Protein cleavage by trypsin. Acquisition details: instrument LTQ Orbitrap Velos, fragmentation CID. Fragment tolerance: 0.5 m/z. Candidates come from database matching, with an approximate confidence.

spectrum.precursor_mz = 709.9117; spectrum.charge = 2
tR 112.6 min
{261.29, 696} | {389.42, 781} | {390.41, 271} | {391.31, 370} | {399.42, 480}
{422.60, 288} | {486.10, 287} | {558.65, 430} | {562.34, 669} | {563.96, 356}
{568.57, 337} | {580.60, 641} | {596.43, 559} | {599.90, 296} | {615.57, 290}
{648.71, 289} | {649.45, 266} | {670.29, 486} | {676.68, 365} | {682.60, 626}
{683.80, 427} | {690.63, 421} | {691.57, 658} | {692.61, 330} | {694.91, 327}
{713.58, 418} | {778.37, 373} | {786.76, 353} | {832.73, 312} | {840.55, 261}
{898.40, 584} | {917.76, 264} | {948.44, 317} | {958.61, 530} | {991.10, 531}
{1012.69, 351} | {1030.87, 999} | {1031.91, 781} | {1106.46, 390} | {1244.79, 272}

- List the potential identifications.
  {"TLVFDVELLKLE": "strong"}

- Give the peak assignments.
  1030.87 is b9; 389.42 is y3; 1031.91 is b9+i; 261.29 is y2; 958.61 is y8; 1012.69 is b9-H2O; 615.57 is y5; 422.60 is y7²⁺; 390.41 is y3+i; 917.76 is b8

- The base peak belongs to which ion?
  Peak m/z 1030.87 -> b9: the first 9 residues (TLVFDVELL), charge 1+.